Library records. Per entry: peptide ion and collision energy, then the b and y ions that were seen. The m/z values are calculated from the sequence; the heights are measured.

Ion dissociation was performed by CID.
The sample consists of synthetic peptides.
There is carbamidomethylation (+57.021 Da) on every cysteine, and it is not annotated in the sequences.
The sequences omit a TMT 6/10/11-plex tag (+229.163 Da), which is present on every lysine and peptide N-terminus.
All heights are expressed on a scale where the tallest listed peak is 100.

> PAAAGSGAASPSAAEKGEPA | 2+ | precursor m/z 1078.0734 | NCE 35
398.260 (2) <b(2)>
469.297 (7) <b(3)>
540.334 (6) <b(4)>
597.356 (3) <b(5)>
684.388 (4) <b(6)>
730.430 (6) <y(5)>
741.409 (3) <b(7)>
812.446 (9) <b(8)>
843.928 (3) <y(17)^2+>
859.472 (4) <y(6)>
883.484 (29) <b(9)>
891.991 (7) <b(16)^2+>
914.966 (2) <y(19)^2+>
920.502 (8) <b(17)^2+>
930.509 (6) <y(7)>
970.516 (15) <b(10)>
985.023 (100) <b(18)^2+>
1001.547 (6) <y(8)>
1033.550 (13) <b(19)^2+>
1154.600 (1) <b(12)>
1185.631 (12) <y(10)>
1225.637 (2) <b(13)>
1272.663 (9) <y(11)>
1296.675 (3) <b(14)>
1343.700 (5) <y(12)>
1414.738 (1) <y(13)>
1425.717 (4) <b(15)>
1471.759 (3) <y(14)>
1558.791 (2) <y(15)>
1615.812 (2) <y(16)>
1686.850 (1) <y(17)>
1757.887 (1) <y(18)>

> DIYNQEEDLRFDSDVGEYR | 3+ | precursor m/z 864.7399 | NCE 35
622.289 (9) <y(10)^2+>
735.387 (24) <b(4)>
736.344 (17) <y(12)^2+>
753.375 (2) <b(10)^2+>
800.866 (13) <y(13)^2+>
826.910 (15) <b(11)^2+>
927.939 (2) <b(13)^2+>
929.416 (6) <y(15)^2+>
940.401 (6) <y(8)>
985.452 (80) <b(14)^2+>
986.438 (100) <y(16)^2+>
992.489 (15) <b(6)>
1034.987 (6) <b(15)^2+>
1063.497 (6) <b(16)^2+>
1067.969 (6) <y(17)^2+>
1087.469 (13) <y(9)>
1121.531 (9) <b(7)>
1128.019 (44) <b(17)^2+>
1209.550 (13) <b(18)^2+>
1236.558 (81) <b(8)>
1349.642 (4) <b(9)>
1356.654 (2) <y(11)>

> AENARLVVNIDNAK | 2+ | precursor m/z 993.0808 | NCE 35
301.207 (2) <b(1)>
376.276 (36) <y(1)>
430.250 (9) <b(2)>
447.313 (6) <y(2)>
501.793 (2) <y(7)^2+>
544.293 (13) <b(3)>
561.356 (100) <y(3)>
615.330 (4) <b(4)>
655.393 (6) <b(10)^2+>
676.383 (23) <y(4)>
685.919 (4) <y(10)^2+>
712.907 (43) <b(11)^2+>
721.438 (11) <y(11)^2+>
769.928 (6) <b(12)^2+>
771.431 (13) <b(5)>
778.460 (40) <y(12)^2+>
789.467 (9) <y(5)>
805.447 (6) <b(13)^2+>
842.981 (2) <y(13)^2+>
884.515 (9) <b(6)>
903.510 (19) <y(6)>
983.584 (11) <b(7)>
1002.578 (11) <y(7)>
1082.652 (19) <b(8)>
1101.646 (11) <y(8)>
1196.695 (11) <b(9)>
1214.731 (11) <y(9)>
1309.779 (11) <b(10)>
1424.806 (96) <b(11)>
1441.869 (4) <y(11)>
1538.849 (4) <b(12)>
1555.912 (2) <y(12)>
1609.886 (11) <b(13)>

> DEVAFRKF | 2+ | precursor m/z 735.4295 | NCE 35
345.197 (11) <b(1)>
449.279 (2) <y(5)^2+>
474.240 (13) <b(2)>
498.813 (8) <y(6)^2+>
523.344 (9) <y(2)>
563.335 (100) <y(7)^2+>
573.308 (4) <b(3)>
644.345 (9) <b(4)>
652.890 (21) <b(7)^2+>
679.445 (3) <y(3)>
791.414 (3) <b(5)>
826.514 (3) <y(4)>
897.551 (6) <y(5)>
947.515 (4) <b(6)>
996.619 (9) <y(6)>
1125.662 (8) <y(7)>

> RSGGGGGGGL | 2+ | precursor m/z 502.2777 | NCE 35
189.123 (9) <y(2)>
246.145 (6) <y(3)>
303.166 (5) <y(4)>
322.688 (2) <b(5)^2+>
351.198 (7) <b(6)^2+>
360.188 (6) <y(5)>
379.709 (20) <b(7)^2+>
386.271 (12) <b(1)>
408.220 (37) <b(8)^2+>
417.209 (8) <y(6)>
436.730 (100) <b(9)^2+>
473.303 (7) <b(2)>
474.231 (9) <y(7)>
530.325 (3) <b(3)>
531.252 (5) <y(8)>
587.346 (4) <b(4)>
618.284 (6) <y(9)>
644.368 (3) <b(5)>
701.389 (5) <b(6)>
758.411 (5) <b(7)>
815.432 (8) <b(8)>
872.454 (10) <b(9)>

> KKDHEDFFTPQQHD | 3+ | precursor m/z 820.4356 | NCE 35
271.104 (7) <y(2)>
399.162 (2) <y(3)>
472.847 (2) <b(2)^2+>
510.233 (2) <y(8)^2+>
530.360 (100) <b(3)^2+>
587.428 (7) <b(1)>
598.890 (7) <b(4)^2+>
624.274 (23) <y(5)>
663.411 (13) <b(5)^2+>
700.797 (3) <y(11)^2+>
720.924 (98) <b(6)^2+>
725.321 (10) <y(6)>
758.310 (1) <y(12)^2+>
794.459 (10) <b(7)^2+>
867.993 (36) <b(8)^2+>
872.390 (2) <y(7)>
918.517 (40) <b(9)^2+>
936.939 (2) <y(13)^2+>
944.686 (2) <b(2)>
967.043 (4) <b(10)^2+>
1019.458 (17) <y(8)>
1031.072 (42) <b(11)^2+>
1059.713 (12) <b(3)>
1095.102 (85) <b(12)^2+>
1134.485 (4) <y(9)>
1263.528 (1) <y(10)>
1400.587 (15) <y(11)>
1440.841 (2) <b(6)>

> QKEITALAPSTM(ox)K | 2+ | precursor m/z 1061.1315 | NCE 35
358.229 (1) <b(1)>
376.276 (23) <y(1)>
523.311 (2) <y(2)>
565.353 (1) <b(6)^2+>
621.895 (3) <b(7)^2+>
624.359 (2) <y(3)>
657.413 (11) <b(8)^2+>
703.892 (1) <y(11)^2+>
711.391 (1) <y(4)>
715.487 (12) <b(2)>
749.456 (9) <b(10)^2+>
799.980 (4) <b(11)^2+>
808.444 (53) <y(5)>
844.529 (36) <b(3)>
873.497 (6) <b(12)^2+>
879.481 (28) <y(6)>
882.521 (10) <y(12)^2+>
957.613 (34) <b(4)>
992.565 (11) <y(7)>
1129.698 (27) <b(6)>
1164.650 (11) <y(9)>
1242.782 (56) <b(7)>
1277.734 (9) <y(10)>
1313.819 (100) <b(8)>
1406.776 (4) <y(11)>
1410.872 (3) <b(9)>
1497.904 (5) <b(10)>
1598.952 (6) <b(11)>
1745.987 (5) <b(12)>
1764.034 (3) <y(12)>

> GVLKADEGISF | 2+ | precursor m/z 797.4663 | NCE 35
287.192 (2) <b(1)>
386.260 (5) <b(2)>
464.323 (5) <b(5)^2+>
499.344 (9) <b(3)>
521.837 (100) <b(6)^2+>
586.358 (32) <b(7)^2+>
614.869 (59) <b(8)^2+>
671.411 (65) <b(9)^2+>
714.927 (35) <b(10)^2+>
856.602 (3) <b(4)>
927.639 (1) <b(5)>
1042.666 (4) <b(6)>
1095.588 (3) <y(8)>
1208.672 (3) <y(9)>
1228.730 (1) <b(8)>

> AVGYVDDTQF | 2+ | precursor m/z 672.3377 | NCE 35
294.145 (35) <y(2)>
301.207 (15) <b(1)>
395.193 (35) <y(3)>
400.276 (20) <b(2)>
457.297 (15) <b(3)>
510.219 (10) <y(4)>
620.361 (80) <b(4)>
625.246 (45) <y(5)>
719.429 (100) <b(5)>
724.315 (10) <y(6)>
834.456 (30) <b(6)>
887.378 (15) <y(7)>
944.400 (10) <y(8)>
949.483 (60) <b(7)>
1043.468 (10) <y(9)>
1050.531 (45) <b(8)>
1178.589 (10) <b(9)>

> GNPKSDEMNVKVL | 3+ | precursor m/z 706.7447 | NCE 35
287.192 (2) <b(1)>
401.235 (7) <b(2)>
428.276 (3) <b(4)^2+>
471.792 (3) <b(5)^2+>
498.287 (1) <b(3)>
529.306 (100) <b(6)^2+>
531.315 (2) <y(7)^2+>
588.428 (11) <y(3)>
593.827 (19) <b(7)^2+>
632.344 (7) <y(9)^2+>
659.347 (8) <b(8)^2+>
687.497 (9) <y(4)>
716.369 (16) <b(9)^2+>
765.903 (13) <b(10)^2+>
801.540 (8) <y(5)>
810.973 (2) <y(10)^2+>
855.545 (1) <b(4)>
859.500 (21) <y(11)^2+>
916.521 (14) <y(12)^2+>
932.580 (8) <y(6)>
942.577 (1) <b(5)>
1057.604 (2) <b(6)>
1061.623 (26) <y(7)>
1176.650 (1) <y(8)>
1263.682 (3) <y(9)>

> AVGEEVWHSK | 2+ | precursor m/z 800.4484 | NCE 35
301.207 (28) <b(1)>
376.276 (32) <y(1)>
400.276 (28) <b(2)>
443.261 (1) <y(5)^2+>
457.297 (11) <b(3)>
463.308 (81) <y(2)>
569.298 (3) <b(8)^2+>
586.340 (42) <b(4)>
600.367 (76) <y(3)>
612.814 (4) <b(9)^2+>
650.348 (8) <y(9)^2+>
715.382 (100) <b(5)>
786.446 (83) <y(4)>
814.451 (67) <b(6)>
885.514 (40) <y(5)>
1000.530 (61) <b(7)>
1014.557 (30) <y(6)>
1137.589 (45) <b(8)>
1143.600 (10) <y(7)>
1200.621 (52) <y(8)>
1224.621 (16) <b(9)>
1299.689 (27) <y(9)>

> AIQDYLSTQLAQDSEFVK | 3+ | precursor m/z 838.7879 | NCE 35
301.207 (1) <b(1)>
376.276 (100) <y(1)>
414.291 (4) <b(2)>
475.344 (37) <y(2)>
477.261 (3) <y(6)^2+>
541.290 (4) <y(7)^2+>
542.350 (4) <b(3)>
576.809 (7) <y(8)^2+>
622.413 (33) <y(3)>
633.351 (4) <y(9)^2+>
657.377 (6) <b(4)>
697.380 (4) <y(10)^2+>
751.455 (15) <y(4)>
791.420 (7) <y(12)^2+>
820.440 (54) <b(5)>
847.962 (3) <y(13)^2+>
929.493 (9) <y(14)^2+>
933.524 (33) <b(6)>
953.514 (13) <y(6)>
987.007 (6) <y(15)^2+>
1020.556 (79) <b(7)>
1051.036 (3) <y(16)^2+>
1081.573 (10) <y(7)>
1107.578 (9) <y(17)^2+>
1121.604 (10) <b(8)>
1152.610 (9) <y(8)>
1249.663 (10) <b(9)>
1265.694 (3) <y(9)>
1362.747 (9) <b(10)>
1433.784 (7) <b(11)>
1561.842 (1) <b(12)>

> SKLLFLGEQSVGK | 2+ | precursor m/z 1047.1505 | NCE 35
317.202 (1) <b(1)>
376.276 (20) <y(1)>
433.297 (58) <y(2)>
532.366 (19) <y(3)>
580.894 (5) <b(6)^2+>
609.405 (2) <b(7)^2+>
619.398 (30) <y(4)>
673.926 (8) <b(8)^2+>
674.460 (44) <b(2)>
710.424 (1) <y(11)^2+>
737.955 (6) <b(9)^2+>
747.456 (33) <y(5)>
781.471 (16) <b(10)^2+>
787.544 (58) <b(3)>
831.006 (4) <b(11)^2+>
859.516 (10) <b(12)^2+>
876.499 (15) <y(6)>
889.053 (32) <y(12)^2+>
900.628 (92) <b(4)>
933.520 (100) <y(7)>
1047.697 (17) <b(5)>
1160.781 (73) <b(6)>
1193.673 (74) <y(9)>
1217.802 (16) <b(7)>
1306.757 (45) <y(10)>
1346.845 (55) <b(8)>
1419.841 (32) <y(11)>
1474.903 (33) <b(9)>
1561.935 (22) <b(10)>
1661.004 (34) <b(11)>
1718.025 (16) <b(12)>
1777.099 (6) <y(12)>

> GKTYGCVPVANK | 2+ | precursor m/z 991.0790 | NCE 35
376.276 (11) <y(1)>
490.319 (19) <y(2)>
561.356 (30) <y(3)>
563.310 (5) <b(6)^2+>
612.844 (10) <b(7)^2+>
644.450 (15) <b(2)>
660.424 (3) <y(4)>
661.371 (1) <b(8)^2+>
710.905 (6) <b(9)^2+>
745.497 (9) <b(3)>
746.423 (6) <b(10)^2+>
757.477 (100) <y(5)>
803.445 (9) <b(11)^2+>
847.987 (8) <y(11)^2+>
856.545 (12) <y(6)>
908.561 (15) <b(4)>
965.582 (9) <b(5)>
1016.576 (6) <y(7)>
1073.598 (22) <y(8)>
1125.613 (31) <b(6)>
1224.681 (71) <b(7)>
1236.661 (14) <y(9)>
1321.734 (3) <b(8)>
1337.708 (16) <y(10)>
1420.802 (28) <b(9)>
1491.839 (17) <b(10)>
1605.882 (15) <b(11)>